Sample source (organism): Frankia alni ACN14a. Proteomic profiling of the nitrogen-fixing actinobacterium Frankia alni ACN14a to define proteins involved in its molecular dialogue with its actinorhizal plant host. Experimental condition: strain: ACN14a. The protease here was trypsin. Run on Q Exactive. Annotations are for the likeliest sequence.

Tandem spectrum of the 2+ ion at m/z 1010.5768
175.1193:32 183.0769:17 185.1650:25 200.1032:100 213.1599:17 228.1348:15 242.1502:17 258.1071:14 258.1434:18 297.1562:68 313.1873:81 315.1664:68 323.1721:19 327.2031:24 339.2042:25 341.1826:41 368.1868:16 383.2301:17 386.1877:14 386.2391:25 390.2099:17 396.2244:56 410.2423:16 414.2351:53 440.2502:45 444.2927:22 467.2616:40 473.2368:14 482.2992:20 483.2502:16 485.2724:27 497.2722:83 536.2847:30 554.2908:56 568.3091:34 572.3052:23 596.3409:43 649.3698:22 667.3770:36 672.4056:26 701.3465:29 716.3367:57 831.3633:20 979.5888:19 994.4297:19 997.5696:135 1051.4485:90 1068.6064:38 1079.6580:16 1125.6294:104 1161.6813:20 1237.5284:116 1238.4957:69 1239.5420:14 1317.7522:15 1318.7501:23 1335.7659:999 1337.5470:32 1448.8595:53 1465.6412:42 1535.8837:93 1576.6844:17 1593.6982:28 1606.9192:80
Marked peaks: 175.1193 -> y1 +R, 444.2927 -> y4 +VVA, 672.4056 -> y6 +VE, 997.5696 -> y9 +PVE, 1068.6064 -> y10 +A, 1125.6294 -> y11 +G, 1335.7659 -> y13 +PL, 1448.8595 -> y14 +L, 1535.8837 -> y15 +S, 1606.9192 -> y16 +A, 258.1434 -> b3 +SAV, 315.1664 -> b4 +G, 414.2351 -> b5 +V, 485.2724 -> b6 +A, 572.3052 -> b7 +S, 1317.7522 -> y13-H2O, 1318.7501 -> y13-NH3, 297.1562 -> b4-H2O, 396.2244 -> b5-H2O, 467.2616 -> b6-H2O, 554.2908 -> b7-H2O, 667.3770 -> b8-H2O, 386.2391 -> a5, 228.1348 -> internal-AVG, 242.1502 -> internal-LGA, 327.2031 -> internal-AVGV, 339.2042 -> internal-PLGA
Best match: SAVGVASLPLGAPVEVEVVAR - very high, 99%
Modifications: none
Formula: C90H154N24O28
Calculated mass: 2019.1364 Da
Matched intensity: 63%
Bonds covered: 12 of 20
From protein: Translation initiation inhibitor putative signal peptide (FRAAL6552, Q0RBK9)
Taxon: Frankia alni
Order taken from the database: S1-V3, P9-L10, P13-E15, V16-E17, V18-A20